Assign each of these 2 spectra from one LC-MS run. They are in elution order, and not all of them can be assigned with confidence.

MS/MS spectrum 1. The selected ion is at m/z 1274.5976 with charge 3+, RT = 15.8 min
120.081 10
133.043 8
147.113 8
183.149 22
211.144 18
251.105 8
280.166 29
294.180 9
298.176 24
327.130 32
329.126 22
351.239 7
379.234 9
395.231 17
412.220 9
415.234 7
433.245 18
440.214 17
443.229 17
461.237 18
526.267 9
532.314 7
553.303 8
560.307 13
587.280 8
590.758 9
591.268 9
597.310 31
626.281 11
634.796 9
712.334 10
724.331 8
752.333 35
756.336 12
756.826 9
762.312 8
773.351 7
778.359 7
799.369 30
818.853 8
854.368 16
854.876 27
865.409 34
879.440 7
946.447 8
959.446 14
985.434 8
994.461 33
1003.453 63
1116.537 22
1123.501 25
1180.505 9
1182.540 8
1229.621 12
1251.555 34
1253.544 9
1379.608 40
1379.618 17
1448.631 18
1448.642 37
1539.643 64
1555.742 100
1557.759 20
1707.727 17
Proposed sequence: GIFC[Carbamidomethyl]HHLEEGAQC[Carbamidomethyl]PAPLSYVPNDLLGFSDAMTFK 0.99
Elemental formula: C171H253N43O51S3
Backbone bonds with an ion: 24 of 33
Residues the ladder does not order: G1-H6, P16-L17, S18-V20, N22-D23
Matched peaks:
147.113: y1
294.180: y2
395.231: y3
526.267: y4
597.310: y5
712.334: y6
799.369: y7
946.447: y8
1003.453: y9
1116.537: y10
1229.621: y11
1555.742: y14
752.333: b6
865.409: b7
994.461: b8
1123.501: b9
1180.505: b10
590.758: b10++
1251.555: b11
626.281: b11++
1379.618: b12
1539.643: b13
818.853: b14++
1707.727: b15
854.368: b15++
959.446: b17++
1182.540: b21++
985.434: y9-H2O
724.331: a6
183.149: internal-PL-CO
211.144: internal-PL
280.166: internal-PLS-H2O
298.176: internal-PLS
327.130: internal-PND
329.126: internal-C[Carbamidomethyl]PA
379.234: internal-PAPL
440.214: internal-PNDL
461.237: internal-PLSY
560.307: internal-PLSYV
120.081: F immonium
133.043: C(cam) immonium
854.876: b15++ iso1

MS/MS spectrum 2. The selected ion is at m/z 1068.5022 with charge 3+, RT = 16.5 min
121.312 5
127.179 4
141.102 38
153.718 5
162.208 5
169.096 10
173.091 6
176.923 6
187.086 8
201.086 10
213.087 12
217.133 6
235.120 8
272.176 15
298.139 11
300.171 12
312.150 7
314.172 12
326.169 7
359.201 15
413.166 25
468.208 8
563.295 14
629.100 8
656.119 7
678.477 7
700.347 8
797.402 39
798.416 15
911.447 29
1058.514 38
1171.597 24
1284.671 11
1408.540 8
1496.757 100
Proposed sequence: LWPAEDM[Oxidation]PFTESGMVPDILFNPHGFPSR 0.55 / LWPAEDMPFTESGM[Oxidation]VPDILFNPHGFPSR 0.35
These differ only in where the modification sits.
Matched peaks, assuming the first:
359.201: y3
563.295: y5
700.347: y6
797.402: y7
911.447: y8
1058.514: y9
1171.597: y10
1284.671: y11
1496.757: y13
798.416: y14++
300.171: b2
272.176: a2
141.102: internal-PA-CO
169.096: internal-PA
173.091: internal-AE-CO
201.086: internal-AE
213.087: internal-PD
235.120: internal-PH
298.139: internal-PAE
326.169: internal-PDI
413.166: internal-PAED

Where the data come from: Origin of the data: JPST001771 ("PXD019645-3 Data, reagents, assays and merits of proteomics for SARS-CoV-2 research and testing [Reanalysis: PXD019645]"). Recorded for this sample: material: cells. Proteins were proteolysed with trypsin. Instrument of acquisition: Orbitrap Fusion Lumos.